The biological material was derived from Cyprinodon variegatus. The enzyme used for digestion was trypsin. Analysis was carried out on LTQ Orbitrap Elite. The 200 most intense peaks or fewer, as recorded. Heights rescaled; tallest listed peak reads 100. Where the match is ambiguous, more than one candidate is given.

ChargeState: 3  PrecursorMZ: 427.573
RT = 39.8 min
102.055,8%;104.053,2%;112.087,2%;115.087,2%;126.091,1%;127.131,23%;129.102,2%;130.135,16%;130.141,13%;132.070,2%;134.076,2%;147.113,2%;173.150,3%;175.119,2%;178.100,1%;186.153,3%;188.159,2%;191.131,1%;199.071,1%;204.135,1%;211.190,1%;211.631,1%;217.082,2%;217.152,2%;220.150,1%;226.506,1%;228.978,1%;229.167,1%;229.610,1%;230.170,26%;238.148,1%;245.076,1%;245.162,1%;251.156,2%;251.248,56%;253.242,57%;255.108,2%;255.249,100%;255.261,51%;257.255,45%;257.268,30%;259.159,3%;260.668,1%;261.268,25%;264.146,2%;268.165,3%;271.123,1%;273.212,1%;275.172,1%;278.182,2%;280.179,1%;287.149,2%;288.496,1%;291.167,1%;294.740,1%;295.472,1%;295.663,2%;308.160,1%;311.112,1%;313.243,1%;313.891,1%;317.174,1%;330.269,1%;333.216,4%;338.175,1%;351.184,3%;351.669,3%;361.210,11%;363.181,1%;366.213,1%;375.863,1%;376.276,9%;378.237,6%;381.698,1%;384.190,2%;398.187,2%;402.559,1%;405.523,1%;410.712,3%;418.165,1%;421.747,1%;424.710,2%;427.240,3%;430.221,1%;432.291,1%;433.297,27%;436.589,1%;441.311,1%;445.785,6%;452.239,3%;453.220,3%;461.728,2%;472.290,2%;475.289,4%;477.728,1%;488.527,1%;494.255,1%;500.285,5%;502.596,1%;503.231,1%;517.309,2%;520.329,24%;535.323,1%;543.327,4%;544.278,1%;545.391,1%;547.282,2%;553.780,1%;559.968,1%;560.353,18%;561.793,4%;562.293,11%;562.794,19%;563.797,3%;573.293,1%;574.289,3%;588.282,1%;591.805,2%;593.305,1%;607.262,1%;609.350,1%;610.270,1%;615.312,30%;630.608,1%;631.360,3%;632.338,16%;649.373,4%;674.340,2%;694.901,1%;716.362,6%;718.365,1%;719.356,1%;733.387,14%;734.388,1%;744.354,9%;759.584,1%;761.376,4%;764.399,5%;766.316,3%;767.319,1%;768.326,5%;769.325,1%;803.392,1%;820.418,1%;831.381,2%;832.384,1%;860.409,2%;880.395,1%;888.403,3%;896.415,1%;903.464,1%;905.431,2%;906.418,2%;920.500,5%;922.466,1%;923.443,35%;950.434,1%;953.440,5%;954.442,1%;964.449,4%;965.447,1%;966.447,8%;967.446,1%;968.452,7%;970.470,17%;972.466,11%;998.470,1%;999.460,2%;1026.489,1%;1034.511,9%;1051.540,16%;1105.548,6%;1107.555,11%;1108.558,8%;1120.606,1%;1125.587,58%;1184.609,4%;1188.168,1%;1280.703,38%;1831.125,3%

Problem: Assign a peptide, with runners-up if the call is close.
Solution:
* [+229.1629]-MRDESGK[+229.1629] | 0.99

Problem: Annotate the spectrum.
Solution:
mz,ion
102.055,immonium E
104.053,immonium M
112.087,immonium R-NH3
127.131,reporter ion
130.135,reporter ion
130.141,reporter ion
217.152,y(2)++
230.170,cleaved tag
259.159,b(2)++
260.668,y(3)++
308.160,b(3)-NH3++
333.216,a(1)
361.210,b(1)
376.276,y(1)
424.710,b(5)++
433.297,y(2)
452.239,y(6)-NH3++
453.220,b(6)++
500.285,b(2)-NH3
517.309,b(2)
520.329,y(3)
615.312,b(3)-NH3
631.360,y(4)-H2O
632.338,b(3)
649.373,y(4)
733.387,a(4)
734.388,a(4) isotope
744.354,b(4)-NH3
761.376,b(4)
764.399,y(5)
831.381,b(5)-NH3
832.384,b(5)-NH3 isotope
888.403,b(6)-NH3
903.464,y(6)-NH3
905.431,b(6)
920.500,y(6)
1280.703,p

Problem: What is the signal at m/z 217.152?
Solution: That peak, m/z 217.152, is y(2)++: the last 2 residues (GK), charge 2+.

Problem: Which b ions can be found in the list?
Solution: b1, b2, b3, b4, b5 and b6.

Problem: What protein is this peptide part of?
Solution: Solute carrier family 25 member 1 (A0A3Q2DTK1), residues 118 to 124.

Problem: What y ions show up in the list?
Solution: y1, y2, y3, y4, y5 and y6.